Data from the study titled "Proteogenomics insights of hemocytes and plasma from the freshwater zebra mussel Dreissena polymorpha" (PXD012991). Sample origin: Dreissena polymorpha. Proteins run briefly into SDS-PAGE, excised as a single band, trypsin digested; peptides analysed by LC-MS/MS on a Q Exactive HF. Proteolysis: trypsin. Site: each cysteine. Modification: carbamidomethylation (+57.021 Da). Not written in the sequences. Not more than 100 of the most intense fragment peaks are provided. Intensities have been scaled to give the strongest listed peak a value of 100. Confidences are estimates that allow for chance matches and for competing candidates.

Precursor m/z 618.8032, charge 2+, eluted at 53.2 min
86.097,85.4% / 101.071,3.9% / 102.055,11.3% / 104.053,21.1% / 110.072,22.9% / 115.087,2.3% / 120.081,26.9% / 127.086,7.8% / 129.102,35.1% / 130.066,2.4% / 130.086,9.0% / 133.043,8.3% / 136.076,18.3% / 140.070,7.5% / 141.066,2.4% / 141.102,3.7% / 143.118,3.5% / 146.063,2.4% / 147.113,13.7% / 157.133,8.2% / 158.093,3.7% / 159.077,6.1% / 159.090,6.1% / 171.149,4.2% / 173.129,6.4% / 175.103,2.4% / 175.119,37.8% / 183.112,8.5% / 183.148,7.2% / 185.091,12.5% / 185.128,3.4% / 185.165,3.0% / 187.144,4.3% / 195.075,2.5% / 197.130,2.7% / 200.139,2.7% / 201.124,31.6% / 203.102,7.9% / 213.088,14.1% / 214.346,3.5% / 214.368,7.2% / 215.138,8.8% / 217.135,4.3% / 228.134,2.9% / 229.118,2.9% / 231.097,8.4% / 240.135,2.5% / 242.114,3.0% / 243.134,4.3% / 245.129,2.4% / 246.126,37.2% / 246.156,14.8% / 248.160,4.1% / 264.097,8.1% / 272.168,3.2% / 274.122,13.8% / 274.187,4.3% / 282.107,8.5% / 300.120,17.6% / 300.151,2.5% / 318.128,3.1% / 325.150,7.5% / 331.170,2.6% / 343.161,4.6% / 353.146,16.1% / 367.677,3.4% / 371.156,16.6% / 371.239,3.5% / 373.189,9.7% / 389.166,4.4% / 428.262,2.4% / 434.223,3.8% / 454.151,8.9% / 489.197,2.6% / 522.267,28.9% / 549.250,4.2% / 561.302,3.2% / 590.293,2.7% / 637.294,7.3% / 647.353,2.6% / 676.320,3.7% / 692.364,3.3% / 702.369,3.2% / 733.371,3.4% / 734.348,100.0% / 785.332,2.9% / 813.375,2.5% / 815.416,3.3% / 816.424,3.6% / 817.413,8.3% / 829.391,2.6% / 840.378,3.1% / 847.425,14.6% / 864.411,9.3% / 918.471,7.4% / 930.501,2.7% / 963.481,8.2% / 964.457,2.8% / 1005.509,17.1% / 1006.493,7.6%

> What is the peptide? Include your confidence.
CLVMAIDGETK
Reliability: 99%
Close rivals: none in contention

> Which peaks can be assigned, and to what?
y1 147.113
y2 248.160
y4 434.223
y5 549.250
y7 733.371
y8 864.411
y9 963.481
b2 274.122
b3 373.189
y1-H2O 129.102
y1-NH3 130.086
a1 133.043
a2 246.126
immonium L/I 86.097
immonium E 102.055
immonium M 104.053

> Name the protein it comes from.
Snurportin-1 (DPMN_113051, A0A9D4KHK3), residues 377 to 387.

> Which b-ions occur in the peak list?
b2 and b3.